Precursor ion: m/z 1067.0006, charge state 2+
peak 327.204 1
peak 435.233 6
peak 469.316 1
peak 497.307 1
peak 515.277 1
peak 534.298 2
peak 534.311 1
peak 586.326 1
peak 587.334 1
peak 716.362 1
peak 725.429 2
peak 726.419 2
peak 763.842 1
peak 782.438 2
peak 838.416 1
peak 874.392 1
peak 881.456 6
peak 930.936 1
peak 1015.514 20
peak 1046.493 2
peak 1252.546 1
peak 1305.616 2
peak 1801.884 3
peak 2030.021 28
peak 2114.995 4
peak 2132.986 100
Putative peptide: VSSLGYGSGFC(+57.02)HPSYVPYR
Confidence: 60%
Precursor neutral mass: 2131.987 Da
Peak annotations:
| m/z | ion |
|---|---|
| 435.233 | y3 |
| 534.298 | y4 |
| 763.842 | y13^2 |
| 881.456 | y7 |
| 1252.546 | b12 |
| 2132.986 | p |

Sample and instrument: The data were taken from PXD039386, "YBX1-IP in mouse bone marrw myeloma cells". The sample was taken from Mus musculus. Recorded for this sample: material: bone marrow myeloma cells; treatment: immunoprecipitation with anti-YBX1 antibody; extract: YBX1 immunoprecipitate, in-gel trypsin digest. Digest: trypsin. For these measurements the instrument was Q Exactive HF and fragmentation was done by CID.